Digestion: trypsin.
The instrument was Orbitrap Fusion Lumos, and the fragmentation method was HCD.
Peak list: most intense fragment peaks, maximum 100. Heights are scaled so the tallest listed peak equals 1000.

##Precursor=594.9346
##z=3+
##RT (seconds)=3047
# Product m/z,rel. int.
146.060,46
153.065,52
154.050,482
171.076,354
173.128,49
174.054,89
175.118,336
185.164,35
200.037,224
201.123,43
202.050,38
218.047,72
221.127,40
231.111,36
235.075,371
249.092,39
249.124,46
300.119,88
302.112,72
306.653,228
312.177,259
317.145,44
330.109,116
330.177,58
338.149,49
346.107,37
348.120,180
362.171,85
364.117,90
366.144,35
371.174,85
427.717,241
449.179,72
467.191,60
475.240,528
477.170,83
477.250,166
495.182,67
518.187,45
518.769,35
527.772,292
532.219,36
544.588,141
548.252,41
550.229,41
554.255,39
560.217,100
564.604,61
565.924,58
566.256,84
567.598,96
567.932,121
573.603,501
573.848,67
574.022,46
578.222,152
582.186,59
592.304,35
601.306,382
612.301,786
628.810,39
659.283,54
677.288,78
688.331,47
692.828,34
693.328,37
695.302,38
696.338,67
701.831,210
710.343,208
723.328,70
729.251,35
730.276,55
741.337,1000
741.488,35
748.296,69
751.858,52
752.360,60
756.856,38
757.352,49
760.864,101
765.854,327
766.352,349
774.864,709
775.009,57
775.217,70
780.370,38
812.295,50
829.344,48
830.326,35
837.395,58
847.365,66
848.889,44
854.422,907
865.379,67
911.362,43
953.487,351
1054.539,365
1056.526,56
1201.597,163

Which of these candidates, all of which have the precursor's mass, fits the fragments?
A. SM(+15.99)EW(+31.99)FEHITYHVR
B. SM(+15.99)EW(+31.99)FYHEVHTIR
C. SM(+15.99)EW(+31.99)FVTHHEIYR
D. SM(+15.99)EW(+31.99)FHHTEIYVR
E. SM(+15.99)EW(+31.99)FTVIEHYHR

(E)
The b and y ions that match come to 11 for A, 12 for B, 13 for C, 11 for D and 21 for E.

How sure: 0.90
Fragment matches:
m/z 171.076: b2-CH4SO+
m/z 173.128: int(TV-CO)
m/z 175.118: y1+
m/z 201.123: int(TV)
m/z 221.127: int(FT-CO)
m/z 231.111: int(FT-H2O)
m/z 235.075: b2+
m/z 249.124: int(FT)
m/z 300.119: b3-CH4SO+
m/z 306.653: y4++
m/z 312.177: y2+
m/z 330.109: int(EW(+31.99)-H2O)
m/z 338.149: int(W(+31.99)F-CO)
m/z 346.107: b3-H2O+
m/z 348.120: int(EW(+31.99))
m/z 362.171: y5-H2O++
m/z 364.117: b3+
m/z 366.144: int(W(+31.99)F)
m/z 371.174: y5++
m/z 427.717: y6++
m/z 449.179: int(W(+31.99)FT-H2O)
m/z 467.191: int(W(+31.99)FT)
m/z 475.240: y3+
m/z 477.250: y7++
m/z 518.187: b4-CH4SO+
m/z 518.769: y8-H2O++
m/z 527.772: y8++
m/z 565.924: y12+++
m/z 566.256: int(W(+31.99)FTV)
m/z 573.603: precursor-CH4SO+++
m/z 582.186: b4+
m/z 592.304: y9-H2O++
m/z 601.306: y9++
m/z 612.301: y4+
m/z 701.831: y10-NH3++
m/z 710.343: y10++
m/z 723.328: y5-H2O+
m/z 729.251: b5+
m/z 741.337: y5+
m/z 765.854: y11-H2O++
m/z 766.352: y11-NH3++
m/z 774.864: y11++
m/z 812.295: b6-H2O+
m/z 837.395: y6-NH3+
m/z 854.422: y6+
m/z 911.362: b7-H2O+
m/z 953.487: y7+
m/z 1054.539: y8+
m/z 1201.597: y9+